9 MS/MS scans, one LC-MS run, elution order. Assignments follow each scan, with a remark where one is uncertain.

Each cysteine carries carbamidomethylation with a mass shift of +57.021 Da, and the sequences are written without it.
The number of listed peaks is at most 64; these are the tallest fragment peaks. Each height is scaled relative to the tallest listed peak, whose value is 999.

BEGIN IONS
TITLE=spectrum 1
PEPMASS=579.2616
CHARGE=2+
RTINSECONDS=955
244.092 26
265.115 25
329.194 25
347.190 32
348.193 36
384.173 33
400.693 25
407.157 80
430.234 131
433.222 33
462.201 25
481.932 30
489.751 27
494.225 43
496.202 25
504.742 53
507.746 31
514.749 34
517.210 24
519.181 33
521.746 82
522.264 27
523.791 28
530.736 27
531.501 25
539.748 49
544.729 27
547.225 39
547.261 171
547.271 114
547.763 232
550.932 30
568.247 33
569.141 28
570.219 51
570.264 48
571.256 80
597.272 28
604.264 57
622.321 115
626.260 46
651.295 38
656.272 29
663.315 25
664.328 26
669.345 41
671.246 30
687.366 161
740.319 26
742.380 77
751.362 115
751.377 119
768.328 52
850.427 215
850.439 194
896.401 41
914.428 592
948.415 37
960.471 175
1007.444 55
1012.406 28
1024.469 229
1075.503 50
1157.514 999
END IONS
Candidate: DQYEKM[+15.9949]AEK (99%)
Ions assigned: {"b2": 244.09, "y3": 347.19, "b3": 407.16, "y4": 494.23, "y8^2": 521.75, "precursor-CH4SO^2": 547.26, "precursor-CH4SO^2 iso1": 547.76, "y5": 622.32, "y6-CH4SO": 687.37, "y6": 751.36, "y7-CH4SO": 850.43, "y7": 914.43, "y8-H2O": 1024.47, "precursor": 1157.51}

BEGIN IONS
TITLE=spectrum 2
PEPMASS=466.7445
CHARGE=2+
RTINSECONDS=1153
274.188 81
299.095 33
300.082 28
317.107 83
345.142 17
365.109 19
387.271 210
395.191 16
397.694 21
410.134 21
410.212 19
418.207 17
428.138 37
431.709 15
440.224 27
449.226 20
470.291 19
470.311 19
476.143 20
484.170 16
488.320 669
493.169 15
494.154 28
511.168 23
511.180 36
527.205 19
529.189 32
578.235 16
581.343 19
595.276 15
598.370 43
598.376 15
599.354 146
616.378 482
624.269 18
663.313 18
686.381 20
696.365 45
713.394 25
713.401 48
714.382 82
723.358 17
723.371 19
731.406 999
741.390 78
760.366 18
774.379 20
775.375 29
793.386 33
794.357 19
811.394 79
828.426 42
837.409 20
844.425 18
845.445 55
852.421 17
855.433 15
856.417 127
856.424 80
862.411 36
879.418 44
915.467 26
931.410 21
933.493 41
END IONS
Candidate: SNDQTIVR (99%)
Ions assigned: {"y2": 274.19, "b3-H2O": 299.10, "b3-NH3": 300.08, "b3": 317.11, "internal-DQT": 345.14, "y3": 387.27, "b4-NH3": 428.14, "y4-H2O": 470.31, "y4": 488.32, "b5-NH3": 529.19, "y5-H2O": 598.37, "y5-NH3": 599.35, "y5": 616.38, "y6-H2O": 713.39, "y6-NH3": 714.38, "y6": 731.41, "y7-NH3": 828.43, "y7": 845.45}

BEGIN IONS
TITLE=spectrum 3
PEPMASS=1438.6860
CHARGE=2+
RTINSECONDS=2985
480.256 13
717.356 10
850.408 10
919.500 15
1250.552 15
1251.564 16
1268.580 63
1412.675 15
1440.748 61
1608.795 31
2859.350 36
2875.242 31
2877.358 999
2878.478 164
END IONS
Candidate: IATNTAYDFGDVPVSYDQPTGALYAAR (30%); alternatively LATNTAYDFGDVPVSYDQPTGALYAAR (30%)
Ions assigned, assuming the first: {"y4": 480.26, "b7-H2O": 717.36, "y9": 919.50, "b12-H2O": 1250.55, "b12-NH3": 1251.56, "b12": 1268.58, "y13": 1412.68, "y15": 1608.80}

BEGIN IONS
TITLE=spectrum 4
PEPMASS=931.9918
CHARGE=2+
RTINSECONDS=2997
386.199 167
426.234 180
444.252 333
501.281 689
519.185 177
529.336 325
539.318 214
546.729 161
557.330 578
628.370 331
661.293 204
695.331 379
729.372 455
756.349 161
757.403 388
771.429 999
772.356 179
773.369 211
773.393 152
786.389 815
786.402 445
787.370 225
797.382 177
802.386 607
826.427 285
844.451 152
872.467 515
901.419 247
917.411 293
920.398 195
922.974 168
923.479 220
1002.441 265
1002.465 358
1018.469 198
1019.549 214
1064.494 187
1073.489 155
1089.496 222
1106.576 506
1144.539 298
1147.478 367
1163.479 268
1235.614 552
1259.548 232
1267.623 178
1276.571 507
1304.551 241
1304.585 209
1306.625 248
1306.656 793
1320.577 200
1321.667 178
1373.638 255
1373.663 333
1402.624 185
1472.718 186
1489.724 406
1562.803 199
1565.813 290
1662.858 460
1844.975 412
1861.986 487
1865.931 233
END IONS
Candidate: TVVSGIAESFTPEEVIGK (90%)
Ions assigned: {"b5-H2O": 426.23, "b5": 444.25, "a6": 529.34, "b6-H2O": 539.32, "b6": 557.33, "b7": 628.37, "b8": 757.40, "y7": 771.43, "y15-H2O^2": 773.39, "b9-H2O": 826.43, "b9": 844.45, "y8": 872.47, "precursor-H2O^2": 922.97, "precursor-NH3^2": 923.48, "y9": 1019.55, "y10": 1106.58, "y11": 1235.61, "y12": 1306.66, "y16": 1662.86}
Likely co-fragmented peptide: NMVTGAAQMDGAILVCAATDGPM[+15.9949]PQTR [z=3] - y4 501.28, y7 802.39, y8 917.41, y9 1018.47, y10 1089.50, y12 1320.58, b14 1373.66, b15 1472.72

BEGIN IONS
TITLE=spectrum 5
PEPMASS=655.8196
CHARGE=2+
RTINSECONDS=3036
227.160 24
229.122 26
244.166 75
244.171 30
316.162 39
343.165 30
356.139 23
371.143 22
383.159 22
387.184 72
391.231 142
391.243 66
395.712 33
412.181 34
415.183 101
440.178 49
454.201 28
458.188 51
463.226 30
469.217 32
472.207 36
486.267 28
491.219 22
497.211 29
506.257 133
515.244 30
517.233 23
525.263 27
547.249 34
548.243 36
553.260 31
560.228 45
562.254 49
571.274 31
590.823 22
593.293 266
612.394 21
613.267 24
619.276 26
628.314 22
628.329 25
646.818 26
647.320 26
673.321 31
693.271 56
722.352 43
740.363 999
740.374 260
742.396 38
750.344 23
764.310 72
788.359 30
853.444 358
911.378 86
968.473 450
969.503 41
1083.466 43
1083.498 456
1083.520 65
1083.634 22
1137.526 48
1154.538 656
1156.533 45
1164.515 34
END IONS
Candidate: GVADDLFSDFPK (99%)
Ions assigned: {"y2": 244.17, "b4": 343.17, "y3": 391.23, "internal-ADDL": 415.18, "b5-H2O": 440.18, "b5": 458.19, "y4": 506.26, "b6-H2O": 553.26, "b6": 571.27, "y5": 593.29, "precursor-H2O^2": 646.82, "precursor-H2O^2 iso1": 647.32, "y6-H2O": 722.35, "y6": 740.36, "y7": 853.44, "y8": 968.47, "y9": 1083.50, "y10-NH3": 1137.53, "y10": 1154.54, "b11": 1164.52}

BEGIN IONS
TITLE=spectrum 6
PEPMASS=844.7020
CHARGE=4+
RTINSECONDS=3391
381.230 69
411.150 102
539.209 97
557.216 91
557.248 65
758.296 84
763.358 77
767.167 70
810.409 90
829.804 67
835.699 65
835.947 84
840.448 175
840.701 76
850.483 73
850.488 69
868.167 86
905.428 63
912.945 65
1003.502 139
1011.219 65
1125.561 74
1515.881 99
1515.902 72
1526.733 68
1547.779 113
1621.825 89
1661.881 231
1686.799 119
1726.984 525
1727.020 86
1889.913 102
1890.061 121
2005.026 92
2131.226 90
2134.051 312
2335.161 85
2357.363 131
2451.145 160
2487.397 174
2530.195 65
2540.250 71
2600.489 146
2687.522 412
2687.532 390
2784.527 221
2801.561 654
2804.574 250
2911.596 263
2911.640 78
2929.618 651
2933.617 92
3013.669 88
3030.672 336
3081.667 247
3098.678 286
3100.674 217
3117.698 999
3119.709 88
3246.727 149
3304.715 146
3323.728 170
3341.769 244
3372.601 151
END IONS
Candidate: EESTQNSLENIKIYPNPVKDLLNIELPHK (99%)
Ions assigned: {"y3": 381.23, "b5-H2O": 557.22, "b7-H2O": 758.30, "y21^3": 829.80, "precursor-NH3^4": 840.45, "precursor-NH3^4 iso1": 840.70, "y7": 850.48, "y13": 1515.88, "y15": 1726.98, "y16": 1890.06, "y18": 2131.23, "y21": 2487.40, "y22": 2600.49, "y23": 2687.52, "y24-NH3": 2784.53, "y24": 2801.56, "y25-H2O": 2911.60, "y25": 2929.62, "y26-NH3": 3013.67, "y26": 3030.67, "y27-NH3": 3100.67, "y27": 3117.70, "y28": 3246.73}

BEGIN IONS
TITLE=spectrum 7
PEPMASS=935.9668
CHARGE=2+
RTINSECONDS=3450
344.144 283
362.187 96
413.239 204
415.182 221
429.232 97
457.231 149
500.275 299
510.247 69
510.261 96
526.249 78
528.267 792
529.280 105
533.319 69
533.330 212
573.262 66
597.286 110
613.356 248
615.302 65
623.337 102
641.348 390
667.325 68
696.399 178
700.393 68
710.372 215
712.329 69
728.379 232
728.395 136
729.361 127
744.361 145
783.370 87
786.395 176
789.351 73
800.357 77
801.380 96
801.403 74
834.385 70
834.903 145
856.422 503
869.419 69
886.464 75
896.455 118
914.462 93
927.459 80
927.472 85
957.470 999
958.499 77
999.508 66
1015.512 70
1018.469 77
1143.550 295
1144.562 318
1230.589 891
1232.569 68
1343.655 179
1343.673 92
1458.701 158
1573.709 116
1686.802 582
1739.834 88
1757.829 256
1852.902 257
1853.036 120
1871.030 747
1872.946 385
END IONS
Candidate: IALDDLSWTCYSSVLK (99%)
Ions assigned: {"internal-LDD": 344.14, "b4": 413.24, "internal-ALDD": 415.18, "internal-LDDL": 457.23, "a5": 500.28, "b5-H2O": 510.26, "b5": 528.27, "y5": 533.33, "a6": 613.36, "b6-H2O": 623.34, "b6": 641.35, "y6": 696.40, "b7-H2O": 710.37, "b7": 728.38, "y14-H2O^2": 834.90, "y7": 856.42, "a8": 886.46, "b8-H2O": 896.46, "b8": 914.46, "precursor-NH3^2": 927.46, "y8": 957.47, "b9": 1015.51, "y9": 1143.55, "y9 iso1": 1144.56, "y10": 1230.59, "y11": 1343.67, "y12": 1458.70, "y13": 1573.71, "y14": 1686.80, "y15-H2O": 1739.83, "y15": 1757.83}

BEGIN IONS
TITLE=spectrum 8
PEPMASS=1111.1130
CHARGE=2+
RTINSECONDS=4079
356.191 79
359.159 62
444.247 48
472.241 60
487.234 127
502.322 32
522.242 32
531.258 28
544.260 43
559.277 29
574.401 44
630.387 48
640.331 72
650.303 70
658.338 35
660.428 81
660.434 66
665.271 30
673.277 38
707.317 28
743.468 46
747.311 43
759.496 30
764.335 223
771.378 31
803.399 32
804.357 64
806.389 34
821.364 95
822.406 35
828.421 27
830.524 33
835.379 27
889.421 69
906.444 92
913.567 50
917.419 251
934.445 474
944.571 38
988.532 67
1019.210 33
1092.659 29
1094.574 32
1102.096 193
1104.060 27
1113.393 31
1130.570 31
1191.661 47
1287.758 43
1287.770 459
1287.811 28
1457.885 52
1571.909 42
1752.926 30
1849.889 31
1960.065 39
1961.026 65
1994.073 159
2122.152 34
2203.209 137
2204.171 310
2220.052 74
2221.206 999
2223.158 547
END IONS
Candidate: VQQMYNGLPVFNAVSTILVK (99%)
Ions assigned: {"b3": 356.19, "b4": 487.23, "b5": 650.30, "y6": 660.43, "b6-NH3": 747.31, "y7": 759.50, "b6": 764.34, "b7": 821.36, "y8": 830.52, "a8": 906.44, "b8-NH3": 917.42, "b8": 934.45, "y9": 944.57, "y18-H2O^2": 988.53, "precursor-H2O^2": 1102.10, "b10": 1130.57, "y12": 1287.77, "y14": 1457.89, "y15": 1571.91, "y18": 1994.07, "y19": 2122.15, "precursor": 2221.21}
Likely co-fragmented peptide: AATDISVM[+15.9949]NIDYAVLQEILK [z=2] - b4 359.16, b5 472.24, y4 502.32, b7 658.34, y6 743.47, y8 913.57, y10 1191.66

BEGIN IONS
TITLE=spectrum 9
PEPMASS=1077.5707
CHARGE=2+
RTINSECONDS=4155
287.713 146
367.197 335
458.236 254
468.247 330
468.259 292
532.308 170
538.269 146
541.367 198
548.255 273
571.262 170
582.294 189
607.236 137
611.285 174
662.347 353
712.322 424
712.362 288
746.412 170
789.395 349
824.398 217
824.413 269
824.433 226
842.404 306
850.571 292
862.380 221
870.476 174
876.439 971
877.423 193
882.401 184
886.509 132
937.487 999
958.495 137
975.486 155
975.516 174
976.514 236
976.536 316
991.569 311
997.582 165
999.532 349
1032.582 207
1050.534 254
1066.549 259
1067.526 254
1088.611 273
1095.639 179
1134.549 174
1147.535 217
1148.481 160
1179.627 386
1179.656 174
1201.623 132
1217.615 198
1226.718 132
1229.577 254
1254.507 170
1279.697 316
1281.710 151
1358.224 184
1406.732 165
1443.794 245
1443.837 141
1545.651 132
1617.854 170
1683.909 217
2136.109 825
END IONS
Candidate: [-17.0265]-QAAITNEILEIVSGAEALKNS (99%)
Ions assigned: {"b4": 367.20, "b5": 468.25, "y5": 532.31, "b6": 582.29, "y8": 789.40, "b8": 824.41, "y9": 876.44, "b9": 937.49, "y10-NH3": 958.50, "y10": 975.52, "b10": 1066.55, "y11": 1088.61, "b11": 1179.63, "y12": 1217.62, "y14": 1443.79}

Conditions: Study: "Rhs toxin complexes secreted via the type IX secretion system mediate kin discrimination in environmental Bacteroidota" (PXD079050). The material is from Chryseobacterium nematophagum. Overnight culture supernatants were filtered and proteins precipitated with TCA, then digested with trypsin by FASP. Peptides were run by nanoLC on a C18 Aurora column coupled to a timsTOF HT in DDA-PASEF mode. Sample details: material: culture supernatant (secreted proteins); genotype: wild type; time: overnight culture; extract: TCA precipitation. Cleavage enzyme: trypsin. What were the spectra measured on? timsTOF HT.